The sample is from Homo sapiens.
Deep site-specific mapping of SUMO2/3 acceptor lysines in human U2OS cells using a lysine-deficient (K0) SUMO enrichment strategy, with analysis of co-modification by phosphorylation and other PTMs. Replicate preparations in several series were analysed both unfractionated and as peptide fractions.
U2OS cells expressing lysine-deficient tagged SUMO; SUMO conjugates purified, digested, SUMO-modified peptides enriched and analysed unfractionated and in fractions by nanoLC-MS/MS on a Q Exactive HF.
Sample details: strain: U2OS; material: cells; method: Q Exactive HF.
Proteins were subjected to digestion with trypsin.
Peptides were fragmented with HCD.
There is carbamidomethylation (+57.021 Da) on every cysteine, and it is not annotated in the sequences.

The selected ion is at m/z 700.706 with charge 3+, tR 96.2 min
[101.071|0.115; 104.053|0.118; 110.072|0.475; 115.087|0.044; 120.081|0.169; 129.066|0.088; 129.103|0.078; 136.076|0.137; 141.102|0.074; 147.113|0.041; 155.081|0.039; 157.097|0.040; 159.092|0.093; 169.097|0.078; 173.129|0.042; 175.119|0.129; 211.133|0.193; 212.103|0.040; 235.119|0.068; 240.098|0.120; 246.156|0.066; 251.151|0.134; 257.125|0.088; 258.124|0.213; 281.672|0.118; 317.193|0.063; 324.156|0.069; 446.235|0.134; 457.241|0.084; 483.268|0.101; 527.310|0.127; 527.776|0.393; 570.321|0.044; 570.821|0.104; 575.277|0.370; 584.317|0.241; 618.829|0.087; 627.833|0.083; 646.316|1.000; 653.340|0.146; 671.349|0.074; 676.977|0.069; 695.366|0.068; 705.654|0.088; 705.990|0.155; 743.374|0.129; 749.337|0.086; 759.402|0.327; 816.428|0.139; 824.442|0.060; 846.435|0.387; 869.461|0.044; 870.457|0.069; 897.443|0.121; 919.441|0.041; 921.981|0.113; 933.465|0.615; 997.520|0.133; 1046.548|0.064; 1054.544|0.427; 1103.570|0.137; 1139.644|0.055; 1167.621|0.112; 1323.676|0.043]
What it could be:
1. AWLRPTGSQGLSSLAEEAAR, good
Molecular formula: C90H146N28O30
Calculated mass: 2099.0760 Da
Protein match: Large ribosomal subunit protein uL4m (MRPL4, Q9BYD3)
Peak identities: y6 = 646.316 | y9 = 933.465 | b10 = 1054.544 | b10++ = 527.776 | y8 = 846.435 | y5 = 575.277 | y7 = 759.402 | b11++ = 584.317 | b2 = 258.124 | y11 = 1103.570 | y4 = 446.235 | b9 = 997.520 | y1 = 175.119 | b4 = 527.310 | imm. Q = 101.071 | y18++ = 921.981 | b11 = 1167.621 | imm. W = 159.092 | b12-H2O++ = 618.829 | b12++ = 627.833 | b13++ = 671.349 | y2 = 246.156 | y10 = 1046.548 | y3 = 317.193 | b8 = 869.461 | b13-H2O = 1323.676